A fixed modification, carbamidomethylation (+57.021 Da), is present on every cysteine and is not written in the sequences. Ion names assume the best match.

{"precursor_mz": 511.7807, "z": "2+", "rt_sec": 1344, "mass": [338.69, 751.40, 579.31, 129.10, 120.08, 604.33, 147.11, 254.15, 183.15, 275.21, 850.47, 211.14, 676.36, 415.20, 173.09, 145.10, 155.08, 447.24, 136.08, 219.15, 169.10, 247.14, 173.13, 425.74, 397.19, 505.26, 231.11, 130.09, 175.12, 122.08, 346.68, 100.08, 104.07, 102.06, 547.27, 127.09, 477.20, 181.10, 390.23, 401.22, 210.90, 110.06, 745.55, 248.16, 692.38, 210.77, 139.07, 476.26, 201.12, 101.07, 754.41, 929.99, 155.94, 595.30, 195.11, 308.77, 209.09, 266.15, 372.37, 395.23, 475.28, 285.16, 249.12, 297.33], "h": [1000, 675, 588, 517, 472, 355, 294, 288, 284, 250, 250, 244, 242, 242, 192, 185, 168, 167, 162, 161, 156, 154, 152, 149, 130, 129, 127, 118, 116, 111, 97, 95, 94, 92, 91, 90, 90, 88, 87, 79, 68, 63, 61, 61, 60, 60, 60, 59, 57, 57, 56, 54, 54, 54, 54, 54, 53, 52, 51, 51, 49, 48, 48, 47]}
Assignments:
147.11,y1 +K
275.21,y2 +K
390.23,y3 +D
505.26,y4 +D
604.33,y5 +V
751.40,y6 +F
850.47,y7 +V
425.74,y7^2
476.26,y8^2 +T
173.09,b2 +AT
129.10,y1-H2O
130.09,y1-NH3
155.08,b2-H2O
254.15,b3-H2O
401.22,b4-H2O
145.10,a2
477.20,internal-FVDD
120.08,Imm-F
Shortlist:
  ATVFVDDKK [99%]
Precursor mass error: +2.4 ppm | Intensity explained: 42% | Cleavages seen: 8 of 8 | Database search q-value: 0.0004 | From protein: COP1-interacting protein 7 (AXG93_3544s1010, A0A176VPS5) | Measured neutral mass: 1021.547 Da | Order not fixed by the main ion series: none

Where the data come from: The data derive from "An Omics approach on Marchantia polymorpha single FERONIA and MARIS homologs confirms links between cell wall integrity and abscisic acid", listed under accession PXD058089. The sample was sourced from Marchantia polymorpha. The enzyme used for digestion was trypsin. Fragmentation: HCD; instrument: Q Exactive Plus.